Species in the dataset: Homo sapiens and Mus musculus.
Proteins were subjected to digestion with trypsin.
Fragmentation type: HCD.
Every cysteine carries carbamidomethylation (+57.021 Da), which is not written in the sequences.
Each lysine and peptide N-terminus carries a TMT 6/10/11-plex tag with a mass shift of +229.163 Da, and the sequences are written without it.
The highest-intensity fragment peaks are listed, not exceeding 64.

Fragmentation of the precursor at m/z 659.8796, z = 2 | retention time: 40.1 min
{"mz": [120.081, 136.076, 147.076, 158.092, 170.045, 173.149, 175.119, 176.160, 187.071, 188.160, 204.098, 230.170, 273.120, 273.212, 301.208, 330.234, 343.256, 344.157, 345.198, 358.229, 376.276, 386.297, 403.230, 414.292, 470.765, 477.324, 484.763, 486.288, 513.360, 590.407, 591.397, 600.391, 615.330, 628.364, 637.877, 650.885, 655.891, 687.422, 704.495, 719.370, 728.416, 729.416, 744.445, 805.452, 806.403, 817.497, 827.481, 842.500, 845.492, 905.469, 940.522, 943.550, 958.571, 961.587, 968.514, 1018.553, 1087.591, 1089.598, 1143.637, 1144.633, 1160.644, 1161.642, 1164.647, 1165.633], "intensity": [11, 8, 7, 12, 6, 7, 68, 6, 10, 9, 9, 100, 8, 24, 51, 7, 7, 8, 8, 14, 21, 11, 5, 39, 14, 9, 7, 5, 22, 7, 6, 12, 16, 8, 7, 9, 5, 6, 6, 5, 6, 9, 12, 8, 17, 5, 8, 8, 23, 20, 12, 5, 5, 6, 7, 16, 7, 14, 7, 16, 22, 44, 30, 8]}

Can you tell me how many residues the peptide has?
The peptide has 11 residues.

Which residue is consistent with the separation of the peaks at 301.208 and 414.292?
The two peaks differ by 113.084; this matches leucine or isoleucine (L/I), residue mass 113.084.

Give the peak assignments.
175.12 y1+ +R, 719.37 y7+, 806.40 y8+ +S, 905.47 y9+ +V, 1018.55 y10+ +I, 301.21 b1+ +A, 414.29 b2+ +I, 513.36 b3+ +V, 600.39 b4+ +S, 687.42 b5+ +S, 744.45 b6+ +G, 845.49 b7+ +T, 958.57 b8+ +L, 1144.63 b10+ +AD, 158.09 y1-NH3+, 273.12 y2-NH3+, 344.16 y3-NH3+, 827.48 b7-H2O+, 273.21 a1+, 386.30 a2+, 817.50 a7+, 187.07 AD internal, 230.17 whole tag

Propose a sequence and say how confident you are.
  AIVSSGTLADR: very high, 99%

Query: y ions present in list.
y1, y7, y8, y9 and y10.

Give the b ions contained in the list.
b1, b2, b3, b4, b5, b6, b7, b8 and b10.

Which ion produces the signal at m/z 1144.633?
What appears at m/z 1144.633 is b10+, namely the first 10 residues (AIVSSGTLAD), charge 1+.